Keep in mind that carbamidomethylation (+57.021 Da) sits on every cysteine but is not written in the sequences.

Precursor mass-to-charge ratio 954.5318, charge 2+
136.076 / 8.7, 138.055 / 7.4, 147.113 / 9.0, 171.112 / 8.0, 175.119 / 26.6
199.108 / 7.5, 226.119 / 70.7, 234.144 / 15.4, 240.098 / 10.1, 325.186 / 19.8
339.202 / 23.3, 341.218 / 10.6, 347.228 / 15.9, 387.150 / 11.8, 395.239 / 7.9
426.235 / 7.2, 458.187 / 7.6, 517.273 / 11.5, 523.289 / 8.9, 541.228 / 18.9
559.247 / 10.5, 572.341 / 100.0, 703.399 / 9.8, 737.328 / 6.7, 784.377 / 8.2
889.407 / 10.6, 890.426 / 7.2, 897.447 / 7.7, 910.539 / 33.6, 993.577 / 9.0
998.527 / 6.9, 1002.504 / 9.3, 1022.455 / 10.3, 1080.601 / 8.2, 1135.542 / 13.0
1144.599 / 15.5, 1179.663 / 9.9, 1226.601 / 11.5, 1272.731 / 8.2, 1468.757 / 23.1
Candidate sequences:
  KIPTPQVSM[Oxidation]PQIPQISK, probability 90%
Theoretical neutral mass: 1907.0550 Da
Bond coverage: 6 of 16
Source protein: HSac2 domain-containing protein (G4VTM0)
Protein positions: 9-25
Protein's organism: Schistosoma mansoni
Measured neutral mass: 1907.049 Da
Residues whose order the peaks leave open: K1-V7, S8-M9, P10-I12, P13-Q14
Fragment ions:
y1 +K 147.11
y2 +S 234.14
y3 +I 347.23
y5 +PQ 572.34
y8 +PQI 910.54
y10 +SM[Oxidation] 1144.60
b9 998.53
y9-CH4SO 993.58
y10-CH4SO 1080.60
b12-CH4SO 1272.73
PQV internal 325.19
PQI internal 339.20
TPQV internal 426.24
PTPQV internal 523.29

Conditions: This sample is of Schistosoma mansoni origin. Recorded for this sample: material: male head; time: adult, 45 days after mouse infection; sex: male. The sample was digested using trypsin.